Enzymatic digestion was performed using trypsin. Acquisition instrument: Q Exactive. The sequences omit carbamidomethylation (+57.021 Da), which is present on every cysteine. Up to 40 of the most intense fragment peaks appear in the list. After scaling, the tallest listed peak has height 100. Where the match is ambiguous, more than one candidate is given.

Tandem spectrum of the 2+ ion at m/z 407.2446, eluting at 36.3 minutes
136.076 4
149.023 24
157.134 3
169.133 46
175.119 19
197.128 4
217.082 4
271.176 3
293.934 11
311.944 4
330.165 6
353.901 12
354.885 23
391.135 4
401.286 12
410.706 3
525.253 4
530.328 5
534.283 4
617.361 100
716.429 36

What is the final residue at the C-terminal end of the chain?
Arginine (R).

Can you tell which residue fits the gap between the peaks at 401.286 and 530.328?
The separation is 129.042, consistent with glutamate (E) at residue mass 129.043.

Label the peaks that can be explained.
175.119 (y1); 401.286 (y3); 530.328 (y4); 617.361 (y5); 716.429 (y6); 197.128 (b2); 271.176 (y2-NH3); 169.133 (a2); 217.082 (internal SE); 330.165 (internal SEL)

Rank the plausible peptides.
{"PVSELIR": "99%"}

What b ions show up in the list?
b2.

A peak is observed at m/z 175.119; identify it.
m/z: 175.119 | Ion: y1 | Description: the last residue (R), charge 1+

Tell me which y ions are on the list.
y1, y3, y4, y5 and y6.